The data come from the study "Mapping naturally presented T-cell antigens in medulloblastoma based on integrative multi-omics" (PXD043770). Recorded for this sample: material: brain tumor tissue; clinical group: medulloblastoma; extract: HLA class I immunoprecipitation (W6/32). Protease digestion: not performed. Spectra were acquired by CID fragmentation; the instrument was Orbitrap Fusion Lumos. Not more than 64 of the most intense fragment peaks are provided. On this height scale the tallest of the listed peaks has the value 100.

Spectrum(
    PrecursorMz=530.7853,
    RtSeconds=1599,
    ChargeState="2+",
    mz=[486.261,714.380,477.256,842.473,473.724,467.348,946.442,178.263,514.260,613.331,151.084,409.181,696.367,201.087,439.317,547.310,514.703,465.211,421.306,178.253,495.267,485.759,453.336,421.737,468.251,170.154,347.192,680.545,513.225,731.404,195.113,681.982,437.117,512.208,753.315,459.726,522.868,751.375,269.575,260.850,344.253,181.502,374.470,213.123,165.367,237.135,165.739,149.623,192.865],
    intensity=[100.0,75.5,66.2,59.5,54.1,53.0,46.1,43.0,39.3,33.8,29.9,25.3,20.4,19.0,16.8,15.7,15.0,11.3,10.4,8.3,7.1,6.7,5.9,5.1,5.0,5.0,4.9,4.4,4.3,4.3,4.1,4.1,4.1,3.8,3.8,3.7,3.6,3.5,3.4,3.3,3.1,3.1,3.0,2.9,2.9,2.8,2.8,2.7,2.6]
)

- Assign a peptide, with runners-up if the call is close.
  {"REIDVTKEA": 0.99}

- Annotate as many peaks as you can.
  {"201.087": "y(2)-H2O", "347.192": "y(3)", "421.737": "b(7)++", "477.256": "b(8)-H2O++", "486.261": "b(8)++", "514.260": "b(4)", "547.310": "y(5)", "613.331": "b(5)", "696.367": "b(6)-H2O", "714.380": "b(6)", "842.473": "b(7)"}

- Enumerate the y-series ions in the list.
  y3 and y5.

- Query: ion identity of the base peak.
  That's b(8)++ at m/z 486.261, in other words the first 8 residues (REIDVTKE), charge 2+.